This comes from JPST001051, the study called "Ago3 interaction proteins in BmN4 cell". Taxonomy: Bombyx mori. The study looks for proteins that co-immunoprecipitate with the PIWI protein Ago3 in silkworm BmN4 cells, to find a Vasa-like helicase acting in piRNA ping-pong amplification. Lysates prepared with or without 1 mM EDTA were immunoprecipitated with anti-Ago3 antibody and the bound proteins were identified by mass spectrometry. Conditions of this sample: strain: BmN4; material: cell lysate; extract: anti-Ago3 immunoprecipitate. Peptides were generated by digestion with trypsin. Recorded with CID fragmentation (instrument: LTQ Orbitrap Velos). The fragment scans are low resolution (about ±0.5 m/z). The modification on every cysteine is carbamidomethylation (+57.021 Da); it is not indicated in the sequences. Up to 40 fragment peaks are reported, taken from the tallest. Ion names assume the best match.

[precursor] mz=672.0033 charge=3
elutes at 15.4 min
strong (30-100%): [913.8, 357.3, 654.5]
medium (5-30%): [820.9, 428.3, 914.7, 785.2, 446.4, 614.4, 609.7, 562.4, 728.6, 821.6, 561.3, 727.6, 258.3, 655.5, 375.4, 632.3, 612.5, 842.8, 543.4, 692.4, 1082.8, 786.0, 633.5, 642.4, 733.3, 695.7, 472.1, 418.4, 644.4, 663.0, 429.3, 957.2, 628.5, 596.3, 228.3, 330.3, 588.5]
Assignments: b3-H2O 357.3, b3 375.4, a4 418.4, b4-H2O 428.3, b4-H2O 13C 429.3, b4 446.4, b5 561.3, y16 3+ 609.7, b6-H2O 614.4, b6 632.3, y11 2+ 642.4, y13 2+ 727.6, y14 2+ 785.2, y16 2+ 913.8, y17 2+ 957.2
Ranking:
#1 TSWADAVQDEQTHIATLK: probable
Modified residues: none; Explained intensity: 54%; Backbone bonds with an ion: 7 of 17; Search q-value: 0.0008; Measured neutral mass: 2012.988 Da